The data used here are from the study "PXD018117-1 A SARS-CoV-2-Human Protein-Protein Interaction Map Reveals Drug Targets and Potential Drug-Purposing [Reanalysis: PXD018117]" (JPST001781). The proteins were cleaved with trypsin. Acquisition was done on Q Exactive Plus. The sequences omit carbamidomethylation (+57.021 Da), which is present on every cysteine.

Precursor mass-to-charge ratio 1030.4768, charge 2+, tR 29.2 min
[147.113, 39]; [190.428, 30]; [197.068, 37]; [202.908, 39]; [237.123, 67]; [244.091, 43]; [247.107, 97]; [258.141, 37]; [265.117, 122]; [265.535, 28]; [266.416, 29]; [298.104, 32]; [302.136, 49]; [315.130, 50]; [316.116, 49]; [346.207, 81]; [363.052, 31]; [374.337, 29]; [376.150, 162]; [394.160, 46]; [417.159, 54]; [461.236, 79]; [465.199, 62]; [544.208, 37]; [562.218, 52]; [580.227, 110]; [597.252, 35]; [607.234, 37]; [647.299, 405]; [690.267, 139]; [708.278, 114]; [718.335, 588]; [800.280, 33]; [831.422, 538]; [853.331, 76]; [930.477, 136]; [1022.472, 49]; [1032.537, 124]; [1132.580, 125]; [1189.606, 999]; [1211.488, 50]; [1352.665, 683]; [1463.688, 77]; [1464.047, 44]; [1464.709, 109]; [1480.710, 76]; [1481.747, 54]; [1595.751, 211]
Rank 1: YTEADQYGTTVIAGEDAQK
Confidence: 99%
Next best: none found
Modified residues: none
Chemical formula: C88H134N22O35
Calculated monoisotopic mass: 2058.9382 Da
Error: +0.4 ppm
Explained intensity: 87%
Backbone bonds with an ion: 14 of 18
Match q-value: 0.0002
Neutral mass: 2058.939 Da
Peak labels: 1189.606: y12; 1352.665: y13; 718.335: y7; 831.422: y8; 647.299: y6; 1595.751: y15; 376.150: b3-H2O; 690.267: b6-H2O; 930.477: y9; 1132.580: y11; 265.117: b2; 708.278: b6; 580.227: b5; 247.107: b2-H2O; 346.207: y3; 461.236: y4; 1463.688: y14-NH3; 1480.710: y14; 853.331: b7-H2O; 237.123: a2; 465.199: b4; 417.159: internal TEAD; 562.218: b5-H2O; 315.130: internal ADQ; 316.116: internal EAD; 302.136: internal TEA; 394.160: b3; 244.091: internal DQ; 147.113: y1; 258.141: y2-NH3; 298.104: internal EAD-H2O